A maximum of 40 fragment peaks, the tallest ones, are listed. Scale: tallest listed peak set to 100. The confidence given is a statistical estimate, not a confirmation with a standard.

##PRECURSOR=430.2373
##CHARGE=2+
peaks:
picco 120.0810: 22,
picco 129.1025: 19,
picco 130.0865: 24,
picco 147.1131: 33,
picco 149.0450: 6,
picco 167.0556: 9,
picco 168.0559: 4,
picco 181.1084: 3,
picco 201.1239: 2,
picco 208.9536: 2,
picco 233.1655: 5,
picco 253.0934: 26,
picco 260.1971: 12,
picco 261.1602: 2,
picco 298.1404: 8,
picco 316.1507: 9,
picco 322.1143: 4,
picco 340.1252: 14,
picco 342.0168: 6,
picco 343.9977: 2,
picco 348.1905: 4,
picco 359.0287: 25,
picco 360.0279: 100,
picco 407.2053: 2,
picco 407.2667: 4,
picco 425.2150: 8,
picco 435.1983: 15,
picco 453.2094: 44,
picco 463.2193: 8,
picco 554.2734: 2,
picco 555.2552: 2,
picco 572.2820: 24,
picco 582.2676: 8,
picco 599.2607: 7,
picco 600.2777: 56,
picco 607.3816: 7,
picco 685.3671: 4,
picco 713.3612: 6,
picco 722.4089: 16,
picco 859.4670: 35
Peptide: HDSLFIK
Reliability: 99%
Chemical formula: C40H62N10O11
Calculated monoisotopic mass: 858.4600 Da
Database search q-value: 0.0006
Residues the ladder does not order: none
Assigned peaks: [(147.1131, "y1+"), (260.1971, "y2+"), (407.2667, "y3+"), (607.3816, "y5+"), (722.4089, "y6+"), (253.0934, "b2+"), (340.1252, "b3+"), (453.2094, "b4+"), (600.2777, "b5+"), (713.3612, "b6+"), (129.1025, "y1-H2O+"), (130.0865, "y1-NH3+"), (322.1143, "b3-H2O+"), (435.1983, "b4-H2O+"), (582.2676, "b5-H2O+"), (425.2150, "a4+"), (572.2820, "a5+"), (685.3671, "a6+"), (859.4670, "prec+"), (201.1239, "int SL"), (233.1655, "int LF-CO"), (261.1602, "int LF"), (298.1404, "int DSL-H2O"), (316.1507, "int DSL"), (348.1905, "int SLF"), (463.2193, "int DSLF"), (120.0810, "imm(F)")]

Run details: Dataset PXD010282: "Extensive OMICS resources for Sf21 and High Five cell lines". The study covers Spodoptera frugiperda and Trichoplusia ni. The sample: strain: High Five; material: cells; extract: tryptic peptides, high pH reversed-phase prefractionated; method: MaxQuant Andromeda peak list, HCD FTMS. Proteins were cut into peptides with trypsin. Multiply charged fragments may be listed at their singly charged m/z, since the data were charge-deconvoluted.